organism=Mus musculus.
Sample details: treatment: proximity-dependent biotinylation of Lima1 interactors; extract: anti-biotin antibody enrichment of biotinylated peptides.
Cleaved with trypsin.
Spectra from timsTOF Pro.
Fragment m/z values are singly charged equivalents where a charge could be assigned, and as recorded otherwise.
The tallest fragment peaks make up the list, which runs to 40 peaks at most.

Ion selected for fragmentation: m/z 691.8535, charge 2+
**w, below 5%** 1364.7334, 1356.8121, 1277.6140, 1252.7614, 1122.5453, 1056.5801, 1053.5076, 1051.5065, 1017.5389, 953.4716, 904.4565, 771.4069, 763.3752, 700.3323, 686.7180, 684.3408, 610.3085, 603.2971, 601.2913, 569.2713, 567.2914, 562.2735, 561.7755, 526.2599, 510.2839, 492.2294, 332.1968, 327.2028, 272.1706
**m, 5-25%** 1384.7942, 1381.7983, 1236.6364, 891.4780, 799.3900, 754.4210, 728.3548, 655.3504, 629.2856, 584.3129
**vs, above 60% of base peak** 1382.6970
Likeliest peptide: FLAC[Carbamidomethyl]HVAPTNPR
Estimated probability: 0.99
Alternatives: none close
Mass error: -0.0 ppm
Species: Mus musculus
Precursor neutral mass: 1381.692 Da
Cleavage: one end was not made by the enzyme
Order taken from the database: F1-L2, P8-N10, P11-R12
Peak annotations: y2 (272.1706) | b3 (332.1968) | b4 (492.2294) | y9^2+ (526.2599) | y10^2+ (561.7755) | y5-NH3 (567.2914) | y5 (584.3129) | a5 (601.2913) | b5 (629.2856) | y6 (655.3504) | b6 (728.3548) | y7 (754.4210) | b7 (799.3900) | y8 (891.4780) | y9 (1051.5065) | y10 (1122.5453) | precursor (1382.6970)